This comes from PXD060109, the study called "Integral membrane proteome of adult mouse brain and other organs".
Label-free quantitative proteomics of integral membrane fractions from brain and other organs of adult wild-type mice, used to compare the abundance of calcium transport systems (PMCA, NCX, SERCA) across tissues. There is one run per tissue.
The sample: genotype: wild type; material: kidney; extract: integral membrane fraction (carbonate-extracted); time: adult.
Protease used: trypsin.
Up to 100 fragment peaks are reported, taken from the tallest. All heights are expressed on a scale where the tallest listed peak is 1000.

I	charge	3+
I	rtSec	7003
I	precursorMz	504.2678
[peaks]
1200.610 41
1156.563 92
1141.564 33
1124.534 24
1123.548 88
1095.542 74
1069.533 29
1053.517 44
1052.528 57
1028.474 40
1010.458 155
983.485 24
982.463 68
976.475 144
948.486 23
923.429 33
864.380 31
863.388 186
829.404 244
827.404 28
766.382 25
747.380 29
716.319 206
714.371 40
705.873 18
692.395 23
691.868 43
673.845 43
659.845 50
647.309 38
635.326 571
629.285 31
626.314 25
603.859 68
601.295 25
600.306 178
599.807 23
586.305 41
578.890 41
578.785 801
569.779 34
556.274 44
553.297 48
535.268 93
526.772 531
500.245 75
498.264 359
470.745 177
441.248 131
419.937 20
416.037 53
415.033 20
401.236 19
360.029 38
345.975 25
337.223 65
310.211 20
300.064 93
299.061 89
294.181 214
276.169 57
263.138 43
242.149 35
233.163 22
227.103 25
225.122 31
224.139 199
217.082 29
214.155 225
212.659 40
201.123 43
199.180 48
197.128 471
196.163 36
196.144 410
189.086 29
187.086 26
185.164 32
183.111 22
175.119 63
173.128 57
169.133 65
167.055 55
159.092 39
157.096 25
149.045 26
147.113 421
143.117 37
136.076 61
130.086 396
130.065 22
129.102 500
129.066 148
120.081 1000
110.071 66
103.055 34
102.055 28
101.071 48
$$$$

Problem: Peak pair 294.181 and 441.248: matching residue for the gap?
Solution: The spacing of 147.067 matches phenylalanine (F), whose residue mass is 147.068.

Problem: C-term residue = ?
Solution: Lysine (K).

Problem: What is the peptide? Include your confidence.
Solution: QIISELRDDFFK
P(correct): 0.99

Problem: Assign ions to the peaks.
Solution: a1 (101.071), E immonium (102.055), F immonium (120.081), y1-H2O (129.102), y1-NH3 (130.086), y1 (147.113), internal-IS-CO (173.128), internal-IS-H2O (183.111), internal-SE-CO (189.086), internal-IS (201.123), a2 (214.155), internal-SE (217.082), b2-H2O (224.139), b2-NH3 (225.122), b2 (242.149), y2-H2O (276.169), y2 (294.181), b3-H2O (337.223), y3 (441.248), y7²⁺ (470.745), precursor-H2O³⁺ (498.264), internal-LRDD (500.245), b9-H2O²⁺ (526.772), y8²⁺ (535.268), b5-H2O (553.297), y4 (556.274), y9-H2O²⁺ (569.779), y9²⁺ (578.785), b10-H2O²⁺ (600.306), y10²⁺ (635.326), b11-H2O²⁺ (673.845), y11²⁺ (691.868), y6 (827.404), b9-H2O (1052.528), b9-NH3 (1053.517), y8 (1069.533), y9 (1156.563)